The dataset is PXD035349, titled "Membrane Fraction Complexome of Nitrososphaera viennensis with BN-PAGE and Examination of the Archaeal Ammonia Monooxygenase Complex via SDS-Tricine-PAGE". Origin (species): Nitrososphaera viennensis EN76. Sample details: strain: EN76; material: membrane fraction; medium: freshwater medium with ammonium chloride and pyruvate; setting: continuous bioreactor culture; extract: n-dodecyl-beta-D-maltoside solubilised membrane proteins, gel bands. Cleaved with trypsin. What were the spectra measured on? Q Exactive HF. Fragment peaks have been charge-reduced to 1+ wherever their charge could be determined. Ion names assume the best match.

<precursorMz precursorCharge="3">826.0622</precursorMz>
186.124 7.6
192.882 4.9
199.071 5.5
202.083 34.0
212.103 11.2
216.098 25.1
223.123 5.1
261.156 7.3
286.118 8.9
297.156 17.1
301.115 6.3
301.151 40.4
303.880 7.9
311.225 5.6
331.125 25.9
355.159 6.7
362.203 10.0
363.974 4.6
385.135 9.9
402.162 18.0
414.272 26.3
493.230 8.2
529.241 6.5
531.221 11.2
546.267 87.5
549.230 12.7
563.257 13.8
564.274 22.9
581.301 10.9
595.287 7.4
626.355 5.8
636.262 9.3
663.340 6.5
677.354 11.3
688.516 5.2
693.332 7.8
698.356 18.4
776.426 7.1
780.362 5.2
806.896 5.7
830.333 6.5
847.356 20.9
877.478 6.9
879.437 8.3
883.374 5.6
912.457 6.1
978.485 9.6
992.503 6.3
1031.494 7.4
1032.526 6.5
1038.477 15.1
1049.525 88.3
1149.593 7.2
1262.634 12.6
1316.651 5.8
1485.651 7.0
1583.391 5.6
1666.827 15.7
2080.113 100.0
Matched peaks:
261.156 y2 +NK
362.203 y3 +T
564.274 y4 +W[Oxidation]
677.354 y5 +I
776.426 y6 +V
877.478 y7 +T
992.503 y8 +D
1049.525 y9 +G
1262.634 y11 +NV
216.098 b2 +TN
331.125 b3 +D
402.162 b4 +A
549.230 b5 +F
636.262 b6 +S
847.356 b8 +PN
546.267 y4-H2O
1316.651 y12-NH3
806.896 y15-NH3²⁺
912.457 y17-NH3²⁺
199.071 b2-NH3
385.135 b4-NH3
531.221 b5-H2O
830.333 b8-NH3
212.103 int. PN
297.156 int. PAQ
301.115 int. NDA
581.301 int. PAQANV
What it could be:
#1 TNDAFSPNPAQANVGDTVIW[Oxidation]TNK - 90%
Mods: oxidation on W20; Precursor mass error: -0.8 ppm; Matched intensity: 52%; Bond coverage: 15 of 22; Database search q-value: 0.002; Protein: Putative Copper binding protein, plastocyanin/azurin family (NVIE_014370, A0A060HJH3)